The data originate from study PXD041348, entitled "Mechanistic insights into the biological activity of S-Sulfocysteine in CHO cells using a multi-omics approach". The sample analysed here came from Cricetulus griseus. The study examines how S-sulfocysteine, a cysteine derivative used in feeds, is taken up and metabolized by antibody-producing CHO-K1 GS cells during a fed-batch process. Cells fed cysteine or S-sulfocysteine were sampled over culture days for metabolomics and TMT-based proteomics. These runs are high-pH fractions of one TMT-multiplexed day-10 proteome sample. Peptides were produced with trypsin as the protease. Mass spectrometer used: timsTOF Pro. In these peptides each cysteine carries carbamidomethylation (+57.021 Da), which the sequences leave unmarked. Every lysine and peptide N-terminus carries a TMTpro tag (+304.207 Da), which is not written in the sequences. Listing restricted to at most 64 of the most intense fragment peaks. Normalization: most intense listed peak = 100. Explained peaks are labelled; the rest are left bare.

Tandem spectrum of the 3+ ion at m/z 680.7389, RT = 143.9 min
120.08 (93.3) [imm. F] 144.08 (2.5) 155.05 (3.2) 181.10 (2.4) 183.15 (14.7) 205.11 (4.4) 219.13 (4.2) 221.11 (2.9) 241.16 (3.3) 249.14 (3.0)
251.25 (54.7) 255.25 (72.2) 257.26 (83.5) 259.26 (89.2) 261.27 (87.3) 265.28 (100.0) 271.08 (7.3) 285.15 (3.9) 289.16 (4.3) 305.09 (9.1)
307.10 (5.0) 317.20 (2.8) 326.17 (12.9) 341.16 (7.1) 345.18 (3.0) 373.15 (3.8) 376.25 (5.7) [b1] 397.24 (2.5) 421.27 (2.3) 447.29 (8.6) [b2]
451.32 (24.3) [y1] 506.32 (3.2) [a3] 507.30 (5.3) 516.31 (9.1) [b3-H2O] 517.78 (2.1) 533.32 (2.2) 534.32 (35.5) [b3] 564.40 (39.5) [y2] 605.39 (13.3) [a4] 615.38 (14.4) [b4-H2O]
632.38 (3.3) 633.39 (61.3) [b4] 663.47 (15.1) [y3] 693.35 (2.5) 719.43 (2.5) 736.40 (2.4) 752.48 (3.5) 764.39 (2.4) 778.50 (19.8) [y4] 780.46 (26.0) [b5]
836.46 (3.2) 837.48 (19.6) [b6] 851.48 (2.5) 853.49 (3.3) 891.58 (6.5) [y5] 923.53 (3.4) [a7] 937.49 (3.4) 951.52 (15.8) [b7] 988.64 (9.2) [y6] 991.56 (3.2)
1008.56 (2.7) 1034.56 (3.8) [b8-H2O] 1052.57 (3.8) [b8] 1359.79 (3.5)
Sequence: AASVFGNTPLDVIK - high, 99%
Formula: C81[13C]14H156N18[15N]4O26
Mass error: +1.8 ppm
Cleavages seen: 13 of 13
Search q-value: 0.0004
Observed mass: 2039.195 Da
Stretches of unproven order: none